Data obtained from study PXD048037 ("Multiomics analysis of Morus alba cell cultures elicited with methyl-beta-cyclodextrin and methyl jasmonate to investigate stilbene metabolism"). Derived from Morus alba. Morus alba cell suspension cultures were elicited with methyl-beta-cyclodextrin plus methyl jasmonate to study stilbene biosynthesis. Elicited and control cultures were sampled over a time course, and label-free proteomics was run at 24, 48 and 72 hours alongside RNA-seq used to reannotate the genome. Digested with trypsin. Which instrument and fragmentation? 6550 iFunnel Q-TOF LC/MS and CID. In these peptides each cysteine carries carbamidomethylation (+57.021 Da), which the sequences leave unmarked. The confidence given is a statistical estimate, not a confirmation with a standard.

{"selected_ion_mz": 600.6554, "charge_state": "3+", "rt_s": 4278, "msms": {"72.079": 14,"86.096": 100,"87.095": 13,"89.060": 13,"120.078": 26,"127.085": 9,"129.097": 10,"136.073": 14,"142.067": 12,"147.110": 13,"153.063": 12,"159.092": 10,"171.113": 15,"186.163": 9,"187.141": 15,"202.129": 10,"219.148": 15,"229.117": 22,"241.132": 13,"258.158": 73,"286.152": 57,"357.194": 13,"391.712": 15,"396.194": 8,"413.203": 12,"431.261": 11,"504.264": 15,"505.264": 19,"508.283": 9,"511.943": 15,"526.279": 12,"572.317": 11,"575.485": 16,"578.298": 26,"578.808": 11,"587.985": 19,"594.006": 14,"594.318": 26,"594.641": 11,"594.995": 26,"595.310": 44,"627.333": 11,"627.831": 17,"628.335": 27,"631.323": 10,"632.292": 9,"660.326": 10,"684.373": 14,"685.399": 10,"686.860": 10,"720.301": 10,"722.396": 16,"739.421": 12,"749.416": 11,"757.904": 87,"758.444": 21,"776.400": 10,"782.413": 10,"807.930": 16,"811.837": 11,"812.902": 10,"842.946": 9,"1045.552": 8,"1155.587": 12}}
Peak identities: 86.10 Imm-L/I, 757.90 y15++, 258.16 a2+, 286.15 b2+, 120.08 Imm-F, 722.40 y14++, 72.08 Imm-V, 147.11 y1+, 357.19 b3+, 431.26 y5+, 594.64 prec-H2O+++, 159.09 Imm-W, 686.86 y13++
Best candidate: WVAAINTTFDHIGGGLK [probable]
Calculated monoisotopic mass: 1798.9366 Da
Precursor mass error: +4.3 ppm
Backbone bonds with an ion: 5 of 16
Measured neutral mass: 1798.944 Da